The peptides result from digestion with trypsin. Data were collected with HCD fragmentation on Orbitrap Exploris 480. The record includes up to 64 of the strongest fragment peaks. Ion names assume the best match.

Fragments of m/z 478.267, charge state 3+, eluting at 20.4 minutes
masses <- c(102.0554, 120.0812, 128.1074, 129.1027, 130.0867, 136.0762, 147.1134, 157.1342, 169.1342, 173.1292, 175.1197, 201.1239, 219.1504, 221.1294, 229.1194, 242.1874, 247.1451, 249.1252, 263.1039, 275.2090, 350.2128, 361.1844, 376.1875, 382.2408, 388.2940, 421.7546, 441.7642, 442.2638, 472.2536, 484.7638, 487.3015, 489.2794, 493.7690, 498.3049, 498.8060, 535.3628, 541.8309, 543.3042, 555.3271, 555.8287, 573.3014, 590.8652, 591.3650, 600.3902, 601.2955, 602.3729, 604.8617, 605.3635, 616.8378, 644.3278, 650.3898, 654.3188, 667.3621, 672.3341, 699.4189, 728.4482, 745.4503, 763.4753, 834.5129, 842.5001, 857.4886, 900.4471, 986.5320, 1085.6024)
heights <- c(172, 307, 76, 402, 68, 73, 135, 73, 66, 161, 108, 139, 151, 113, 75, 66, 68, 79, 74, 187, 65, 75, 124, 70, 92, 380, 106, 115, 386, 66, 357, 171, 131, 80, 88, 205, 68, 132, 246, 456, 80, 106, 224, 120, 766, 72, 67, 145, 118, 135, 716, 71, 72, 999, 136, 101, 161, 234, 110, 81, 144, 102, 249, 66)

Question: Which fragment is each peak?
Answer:
| m/z | ion |
|---|---|
| 175.1197 | y1 +R |
| 487.3015 | y4 +PSK |
| 600.3902 | y5 +L |
| 728.4482 | y6 +Q |
| 857.4886 | y7 +E |
| 986.5320 | y8 +E |
| 493.7690 | y8^2+ |
| 1085.6024 | y9 +V |
| 543.3042 | y9^2+ |
| 616.8378 | y10^2+ +F |
| 667.3621 | y11^2+ +T |
| 201.1239 | b2 +VT |
| 484.7638 | y8-H2O^2+ |
| 173.1292 | a2 |
| 376.1875 | int. FVE |
| 102.0554 | immonium E |
| 120.0812 | immonium F |

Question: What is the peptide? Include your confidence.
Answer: VTFVEEQLPSKR (prob. 99%)

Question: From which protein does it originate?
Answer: Radical SAM domain protein (DVU_1432, Q72C52, Nitratidesulfovibrio vulgaris), residues 746 to 757.

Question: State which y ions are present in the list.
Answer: y1, y4, y5, y6, y7, y8, y9, y10 and y11.

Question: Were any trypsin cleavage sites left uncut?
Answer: The chain stayed uncut after K11, which makes 1.

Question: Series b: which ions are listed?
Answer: b2.